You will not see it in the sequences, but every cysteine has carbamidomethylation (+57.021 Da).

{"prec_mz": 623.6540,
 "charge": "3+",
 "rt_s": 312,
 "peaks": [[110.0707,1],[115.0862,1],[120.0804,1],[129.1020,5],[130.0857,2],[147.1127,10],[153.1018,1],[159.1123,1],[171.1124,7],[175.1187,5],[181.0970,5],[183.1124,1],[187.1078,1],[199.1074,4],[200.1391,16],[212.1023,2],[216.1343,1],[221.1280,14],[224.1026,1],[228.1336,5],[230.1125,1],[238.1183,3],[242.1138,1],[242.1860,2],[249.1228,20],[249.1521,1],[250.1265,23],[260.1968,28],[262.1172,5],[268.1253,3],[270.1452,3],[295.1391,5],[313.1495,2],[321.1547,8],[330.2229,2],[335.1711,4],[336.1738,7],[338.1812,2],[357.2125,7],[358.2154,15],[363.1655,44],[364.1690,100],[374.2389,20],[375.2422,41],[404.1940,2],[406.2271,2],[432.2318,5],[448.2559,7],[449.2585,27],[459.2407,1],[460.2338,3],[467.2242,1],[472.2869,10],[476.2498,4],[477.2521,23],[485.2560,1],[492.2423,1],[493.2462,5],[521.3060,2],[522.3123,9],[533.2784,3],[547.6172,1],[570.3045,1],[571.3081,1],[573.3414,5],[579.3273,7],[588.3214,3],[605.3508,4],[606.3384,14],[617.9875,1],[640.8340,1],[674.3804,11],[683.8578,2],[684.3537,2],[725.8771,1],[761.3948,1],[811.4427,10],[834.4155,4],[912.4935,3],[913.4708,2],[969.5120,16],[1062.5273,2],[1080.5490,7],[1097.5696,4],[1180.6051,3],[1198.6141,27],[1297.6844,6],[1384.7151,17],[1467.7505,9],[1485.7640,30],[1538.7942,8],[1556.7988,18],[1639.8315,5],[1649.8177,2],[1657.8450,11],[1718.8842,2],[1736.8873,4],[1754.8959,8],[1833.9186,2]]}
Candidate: GGPTATSVTQGTHTTPVTR (99%)
PTMs: none; Molecular formula: C77H129N25O29; Theoretical neutral mass: 1867.9388 Da
Fragment assignments: 110.0707 is H immonium, 175.1187 is y1, 212.1023 is b3, 228.1336 is y4-NH3^2, 270.1452 is int(PTA), 295.1391 is b4-H2O, 313.1495 is b4, 406.2271 is y7^2, 467.2242 is b6-H2O, 472.2869 is y4, 476.2498 is y9-H2O^2, 485.2560 is y9^2, 573.3414 is y5, 640.8340 is y12-NH3^2, 674.3804 is y6, 683.8578 is y13-H2O^2, 684.3537 is y13-NH3^2, 811.4427 is y7, 912.4935 is y8, 969.5120 is y9, 1080.5490 is y10-NH3, 1097.5696 is y10, 1180.6051 is y11-H2O, 1198.6141 is y11, 1297.6844 is y12, 1384.7151 is y13, 1467.7505 is y14-H2O, 1485.7640 is y14, 1538.7942 is y15-H2O, 1556.7988 is y15, 1639.8315 is y16-H2O, 1657.8450 is y16, 1736.8873 is y17-H2O, 1754.8959 is y17

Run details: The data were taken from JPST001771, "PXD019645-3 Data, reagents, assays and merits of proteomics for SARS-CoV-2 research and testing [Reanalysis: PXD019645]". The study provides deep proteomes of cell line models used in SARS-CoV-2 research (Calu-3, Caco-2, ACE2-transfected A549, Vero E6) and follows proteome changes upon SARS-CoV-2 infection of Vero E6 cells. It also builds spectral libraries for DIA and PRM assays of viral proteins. Sample conditions: material: cells. Digestion protease: trypsin. What were the spectra measured on? Orbitrap Fusion Lumos.